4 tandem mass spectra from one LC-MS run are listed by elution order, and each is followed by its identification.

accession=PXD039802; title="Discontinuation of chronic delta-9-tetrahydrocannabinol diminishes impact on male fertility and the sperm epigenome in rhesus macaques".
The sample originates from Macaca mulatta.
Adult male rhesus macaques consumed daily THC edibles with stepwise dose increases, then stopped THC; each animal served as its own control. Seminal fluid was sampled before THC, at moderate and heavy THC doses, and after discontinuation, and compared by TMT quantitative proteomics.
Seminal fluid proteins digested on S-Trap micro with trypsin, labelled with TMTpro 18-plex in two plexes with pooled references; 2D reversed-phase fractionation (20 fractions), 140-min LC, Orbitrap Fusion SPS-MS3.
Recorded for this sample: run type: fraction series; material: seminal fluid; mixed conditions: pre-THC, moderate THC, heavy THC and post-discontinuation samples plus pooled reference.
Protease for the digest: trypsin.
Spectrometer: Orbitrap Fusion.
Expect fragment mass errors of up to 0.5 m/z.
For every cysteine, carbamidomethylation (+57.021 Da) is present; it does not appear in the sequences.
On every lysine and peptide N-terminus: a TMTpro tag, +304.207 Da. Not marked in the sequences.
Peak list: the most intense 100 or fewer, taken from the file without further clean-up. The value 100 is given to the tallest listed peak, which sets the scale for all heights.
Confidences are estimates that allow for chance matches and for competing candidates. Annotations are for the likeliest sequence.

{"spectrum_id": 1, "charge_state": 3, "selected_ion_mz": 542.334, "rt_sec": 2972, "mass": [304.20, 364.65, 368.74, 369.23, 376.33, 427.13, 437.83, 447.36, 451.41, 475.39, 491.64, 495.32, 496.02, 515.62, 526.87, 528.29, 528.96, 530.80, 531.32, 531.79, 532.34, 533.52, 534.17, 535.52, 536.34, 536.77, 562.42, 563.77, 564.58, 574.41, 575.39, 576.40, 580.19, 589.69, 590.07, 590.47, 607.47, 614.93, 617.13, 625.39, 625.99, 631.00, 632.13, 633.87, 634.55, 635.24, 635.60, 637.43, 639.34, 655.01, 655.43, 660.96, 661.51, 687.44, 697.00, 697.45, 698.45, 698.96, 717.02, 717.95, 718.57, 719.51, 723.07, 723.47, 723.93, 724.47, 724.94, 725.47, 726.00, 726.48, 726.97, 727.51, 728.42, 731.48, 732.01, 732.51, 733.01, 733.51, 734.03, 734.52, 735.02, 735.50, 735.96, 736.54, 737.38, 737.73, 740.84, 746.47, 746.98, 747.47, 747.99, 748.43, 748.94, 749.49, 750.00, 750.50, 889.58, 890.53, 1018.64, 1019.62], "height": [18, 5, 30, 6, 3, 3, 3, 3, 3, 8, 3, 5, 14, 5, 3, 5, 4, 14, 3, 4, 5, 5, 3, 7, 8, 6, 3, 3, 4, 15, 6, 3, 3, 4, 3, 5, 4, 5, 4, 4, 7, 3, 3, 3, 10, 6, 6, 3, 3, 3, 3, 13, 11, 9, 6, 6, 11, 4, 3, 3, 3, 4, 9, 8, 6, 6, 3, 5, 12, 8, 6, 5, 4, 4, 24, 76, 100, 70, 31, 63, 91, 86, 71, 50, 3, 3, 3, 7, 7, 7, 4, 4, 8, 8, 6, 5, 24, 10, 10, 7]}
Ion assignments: 607.47: y2 +KR, 304.20: y2++, 736.54: y3 +E, 368.74: y3++, 376.33: b1 +A, 475.39: b2 +V, 574.41: b3 +V, 687.44: b4 +L, 889.58: b6 +SD, 1018.64: b7 +E, 726.00: b8++ +K, 447.36: a2, 536.34: parent-H2O+++, 575.39: b3 iso1, 737.38: y3 iso1, 890.53: b6 iso1, 1019.62: b7 iso1
Proposed peptides: {"AVVLSDEKR": 0.90}

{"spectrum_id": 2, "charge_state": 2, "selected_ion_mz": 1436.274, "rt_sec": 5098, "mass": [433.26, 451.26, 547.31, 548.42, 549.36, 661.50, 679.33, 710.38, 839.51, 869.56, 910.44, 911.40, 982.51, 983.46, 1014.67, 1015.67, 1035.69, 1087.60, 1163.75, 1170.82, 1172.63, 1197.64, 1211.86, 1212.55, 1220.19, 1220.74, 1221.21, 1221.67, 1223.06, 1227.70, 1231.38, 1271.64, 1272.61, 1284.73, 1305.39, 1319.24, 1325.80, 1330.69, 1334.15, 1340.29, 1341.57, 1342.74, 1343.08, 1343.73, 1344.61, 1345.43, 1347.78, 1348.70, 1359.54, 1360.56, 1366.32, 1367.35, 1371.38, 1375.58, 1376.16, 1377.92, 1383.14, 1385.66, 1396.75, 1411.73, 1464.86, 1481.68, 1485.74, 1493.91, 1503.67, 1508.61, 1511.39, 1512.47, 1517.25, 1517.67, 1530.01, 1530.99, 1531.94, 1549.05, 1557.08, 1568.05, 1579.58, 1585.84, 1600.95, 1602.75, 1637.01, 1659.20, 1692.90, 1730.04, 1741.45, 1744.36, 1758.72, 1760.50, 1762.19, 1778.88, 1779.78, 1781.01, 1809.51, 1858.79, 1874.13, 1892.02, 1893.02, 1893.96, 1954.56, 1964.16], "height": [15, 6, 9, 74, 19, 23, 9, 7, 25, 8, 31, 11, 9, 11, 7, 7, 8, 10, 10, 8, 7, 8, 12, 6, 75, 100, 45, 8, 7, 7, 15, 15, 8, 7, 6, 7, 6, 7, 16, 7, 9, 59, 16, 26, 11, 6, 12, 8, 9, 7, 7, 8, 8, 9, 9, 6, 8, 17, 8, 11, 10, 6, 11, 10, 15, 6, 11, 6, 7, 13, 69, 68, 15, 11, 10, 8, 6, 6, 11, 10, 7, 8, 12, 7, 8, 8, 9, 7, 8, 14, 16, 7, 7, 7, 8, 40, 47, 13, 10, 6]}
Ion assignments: 451.26: y1 +K, 548.42: y2 +P, 661.50: y3 +I, 1035.69: y6 +NFI, 1163.75: y7 +Q, 1530.01: y11, 1600.95: y12 +A, 1730.04: y13 +E, 1220.19: y20++, 433.26: b1 +Q, 839.51: b5, 1271.64: b9, 1342.74: b10 +A, 1325.80: b10-NH3, 1411.73: a11, 549.36: y2 iso1, 1272.61: b9 iso1, 1530.99: y11 iso1
Proposed peptides: {"QPPPDSSEEAPPATQNFIIPK": 0.99}

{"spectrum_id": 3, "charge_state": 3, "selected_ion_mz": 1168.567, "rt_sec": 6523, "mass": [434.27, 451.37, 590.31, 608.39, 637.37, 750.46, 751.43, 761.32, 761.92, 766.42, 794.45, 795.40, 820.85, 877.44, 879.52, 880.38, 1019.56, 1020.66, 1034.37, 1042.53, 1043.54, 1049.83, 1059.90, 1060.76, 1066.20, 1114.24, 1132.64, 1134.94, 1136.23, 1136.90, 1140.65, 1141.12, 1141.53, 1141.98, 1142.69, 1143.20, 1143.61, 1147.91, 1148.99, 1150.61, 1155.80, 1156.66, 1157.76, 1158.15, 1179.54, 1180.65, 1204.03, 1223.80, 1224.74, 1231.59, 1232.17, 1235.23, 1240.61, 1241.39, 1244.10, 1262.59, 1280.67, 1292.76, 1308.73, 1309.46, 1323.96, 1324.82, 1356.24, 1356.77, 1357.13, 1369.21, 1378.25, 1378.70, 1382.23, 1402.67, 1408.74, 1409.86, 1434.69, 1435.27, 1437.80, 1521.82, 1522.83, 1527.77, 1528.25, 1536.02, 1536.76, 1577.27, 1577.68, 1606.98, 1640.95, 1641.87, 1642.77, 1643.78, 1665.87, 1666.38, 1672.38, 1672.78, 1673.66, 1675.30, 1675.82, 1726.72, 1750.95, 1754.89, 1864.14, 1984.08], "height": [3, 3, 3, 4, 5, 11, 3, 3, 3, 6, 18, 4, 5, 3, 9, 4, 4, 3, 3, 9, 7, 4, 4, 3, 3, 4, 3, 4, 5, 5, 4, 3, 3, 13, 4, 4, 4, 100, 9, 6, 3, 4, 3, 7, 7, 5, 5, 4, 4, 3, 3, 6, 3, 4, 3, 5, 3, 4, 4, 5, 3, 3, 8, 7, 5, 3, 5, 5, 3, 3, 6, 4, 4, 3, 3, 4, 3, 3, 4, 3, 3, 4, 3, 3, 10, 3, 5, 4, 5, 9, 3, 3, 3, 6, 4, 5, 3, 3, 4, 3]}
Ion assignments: 451.37: y3 +YIR, 637.37: y5 +GE, 750.46: y6 +L, 879.52: y7 +E, 1042.53: y8 +Y, 1179.54: y9 +H, 1640.95: y13, 877.44: y14++ +L, 1141.12: y19++, 608.39: b3 +ESS, 794.45: b4 +W, 1019.56: b6 +PQ, 1280.67: b9 +GFG, 1408.74: b10 +Q, 1521.82: b11 +L, 1750.95: b13 +TQ, 1864.14: b14 +L, 1231.59: b19++, 751.43: y6 iso1, 795.40: b4 iso1, 880.38: y7 iso1, 1020.66: b6 iso1, 1043.54: y8 iso1, 1180.65: y9 iso1, 1409.86: b10 iso1, 1522.83: b11 iso1, 1641.87: y13 iso1
Proposed peptides: {"ESSWPQGFGQLTQLGM[Oxidation]EQHYELGEYIR": 0.99}

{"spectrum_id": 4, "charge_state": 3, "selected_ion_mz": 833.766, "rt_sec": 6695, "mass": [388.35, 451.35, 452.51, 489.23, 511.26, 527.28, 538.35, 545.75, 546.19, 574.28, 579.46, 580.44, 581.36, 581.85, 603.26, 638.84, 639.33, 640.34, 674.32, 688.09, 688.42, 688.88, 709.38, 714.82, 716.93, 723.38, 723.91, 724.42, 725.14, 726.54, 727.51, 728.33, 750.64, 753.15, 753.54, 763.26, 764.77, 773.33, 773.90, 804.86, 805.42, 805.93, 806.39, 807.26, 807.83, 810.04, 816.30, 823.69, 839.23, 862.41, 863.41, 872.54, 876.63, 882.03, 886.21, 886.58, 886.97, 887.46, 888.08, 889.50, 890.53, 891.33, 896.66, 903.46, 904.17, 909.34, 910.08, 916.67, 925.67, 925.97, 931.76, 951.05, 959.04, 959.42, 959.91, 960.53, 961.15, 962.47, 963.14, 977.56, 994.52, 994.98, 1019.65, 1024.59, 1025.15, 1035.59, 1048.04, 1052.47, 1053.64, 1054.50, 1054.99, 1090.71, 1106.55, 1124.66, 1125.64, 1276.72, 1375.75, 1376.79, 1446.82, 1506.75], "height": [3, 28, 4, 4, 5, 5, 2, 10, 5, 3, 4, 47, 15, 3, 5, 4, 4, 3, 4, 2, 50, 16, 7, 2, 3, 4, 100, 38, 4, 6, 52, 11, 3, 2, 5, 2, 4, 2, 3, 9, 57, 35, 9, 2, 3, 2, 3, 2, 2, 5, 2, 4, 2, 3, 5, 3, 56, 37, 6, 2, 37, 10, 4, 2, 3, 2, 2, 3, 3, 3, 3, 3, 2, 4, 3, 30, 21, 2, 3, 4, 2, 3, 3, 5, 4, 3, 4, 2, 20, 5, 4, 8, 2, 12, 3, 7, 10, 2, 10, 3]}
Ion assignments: 451.35: y1 +K, 580.44: y2 +E, 727.51: y3 +F, 890.53: y4 +Y, 1053.64: y5 +Y, 1124.66: y6 +A, 977.56: b6, 1090.71: b7 +I, 1276.72: b9 +AD, 638.84: b9++, 1375.75: b10 +V, 688.42: b10++, 1446.82: b11 +A, 723.91: b11++, 805.42: b12++ +Y, 886.97: b13++ +Y, 960.53: b14++ +F, 872.54: y4-H2O, 1035.59: y5-H2O, 452.51: y1 iso1, 728.33: y3 iso1, 1054.50: y5 iso1, 1125.64: y6 iso1, 1376.79: b10 iso1
Proposed peptides: {"TQNDVDIADVAYYFEK": 0.99}